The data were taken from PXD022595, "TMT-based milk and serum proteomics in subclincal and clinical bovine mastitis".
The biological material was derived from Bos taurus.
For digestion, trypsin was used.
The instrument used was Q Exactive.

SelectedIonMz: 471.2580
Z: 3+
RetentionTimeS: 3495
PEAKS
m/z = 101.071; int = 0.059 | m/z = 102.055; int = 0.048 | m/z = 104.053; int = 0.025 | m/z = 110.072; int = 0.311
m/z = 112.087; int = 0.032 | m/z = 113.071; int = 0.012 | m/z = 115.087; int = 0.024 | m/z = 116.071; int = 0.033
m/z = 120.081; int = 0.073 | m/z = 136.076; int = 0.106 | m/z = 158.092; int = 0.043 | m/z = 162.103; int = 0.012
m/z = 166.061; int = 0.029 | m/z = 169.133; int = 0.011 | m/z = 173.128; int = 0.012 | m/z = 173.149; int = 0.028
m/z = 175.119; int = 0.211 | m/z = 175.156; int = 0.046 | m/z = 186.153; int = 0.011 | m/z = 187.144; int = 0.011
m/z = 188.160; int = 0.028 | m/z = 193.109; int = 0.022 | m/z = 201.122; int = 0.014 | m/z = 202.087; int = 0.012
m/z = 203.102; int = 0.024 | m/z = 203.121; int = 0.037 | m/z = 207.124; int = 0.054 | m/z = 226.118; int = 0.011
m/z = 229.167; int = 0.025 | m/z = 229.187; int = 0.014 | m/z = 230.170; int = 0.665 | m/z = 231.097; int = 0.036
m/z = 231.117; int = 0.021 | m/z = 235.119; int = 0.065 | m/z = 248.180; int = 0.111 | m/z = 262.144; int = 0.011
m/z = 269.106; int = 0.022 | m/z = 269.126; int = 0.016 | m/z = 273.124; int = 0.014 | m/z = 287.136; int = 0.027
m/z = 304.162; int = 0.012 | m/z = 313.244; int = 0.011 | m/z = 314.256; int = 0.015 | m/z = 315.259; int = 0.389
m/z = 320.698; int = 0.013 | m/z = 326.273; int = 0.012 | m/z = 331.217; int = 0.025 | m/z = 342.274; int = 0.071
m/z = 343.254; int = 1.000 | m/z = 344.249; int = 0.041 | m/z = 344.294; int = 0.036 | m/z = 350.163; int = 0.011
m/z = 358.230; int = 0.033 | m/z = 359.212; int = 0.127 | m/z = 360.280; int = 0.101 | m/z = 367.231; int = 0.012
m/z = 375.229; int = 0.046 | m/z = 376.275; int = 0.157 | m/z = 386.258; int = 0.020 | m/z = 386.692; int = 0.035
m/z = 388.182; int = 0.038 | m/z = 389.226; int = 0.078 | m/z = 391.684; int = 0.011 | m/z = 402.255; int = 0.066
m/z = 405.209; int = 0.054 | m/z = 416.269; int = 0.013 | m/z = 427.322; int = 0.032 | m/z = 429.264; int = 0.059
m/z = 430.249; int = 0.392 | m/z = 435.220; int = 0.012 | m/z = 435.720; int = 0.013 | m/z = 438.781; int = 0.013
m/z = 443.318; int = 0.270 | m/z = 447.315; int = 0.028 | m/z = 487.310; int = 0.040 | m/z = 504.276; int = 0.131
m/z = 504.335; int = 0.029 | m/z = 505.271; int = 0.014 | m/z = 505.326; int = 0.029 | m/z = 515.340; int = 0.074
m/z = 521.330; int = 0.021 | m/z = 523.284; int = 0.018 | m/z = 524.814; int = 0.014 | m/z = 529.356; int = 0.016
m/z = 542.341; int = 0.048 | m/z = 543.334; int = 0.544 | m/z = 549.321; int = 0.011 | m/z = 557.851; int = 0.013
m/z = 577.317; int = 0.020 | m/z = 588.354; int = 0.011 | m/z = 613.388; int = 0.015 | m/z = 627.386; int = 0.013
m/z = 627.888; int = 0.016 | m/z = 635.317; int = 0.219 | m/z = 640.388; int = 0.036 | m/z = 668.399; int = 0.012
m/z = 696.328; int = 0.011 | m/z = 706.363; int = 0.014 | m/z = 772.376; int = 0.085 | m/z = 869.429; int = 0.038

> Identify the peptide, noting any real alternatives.
[+229.1629]-EALPHMVTER
Probability correct: 99%
Not ruled out: n/a

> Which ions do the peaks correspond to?
tag ion 230.17, b3 543.33, b2 430.25, immonium H 110.07, y5 635.32, y1 175.12, y4 504.28, b1 359.21, y6 772.38, b5++ 389.23, a3 515.34, a2 402.26, y3 405.21, immonium E 102.06, y1-NH3 158.09, y3-NH3 388.18, y7 869.43, b4 640.39, y6++ 386.69, immonium R-NH3 112.09, y2-NH3 287.14, immonium M 104.05, a1 331.22, y7++ isotope 435.72, y7++ 435.22, y2 304.16

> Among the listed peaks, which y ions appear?
y1, y2, y3, y4, y5, y6 and y7.

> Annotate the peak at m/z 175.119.
m/z 175.119, ion y1, the last residue (R), charge 1+.

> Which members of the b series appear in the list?
b1, b2, b3, b4 and b5.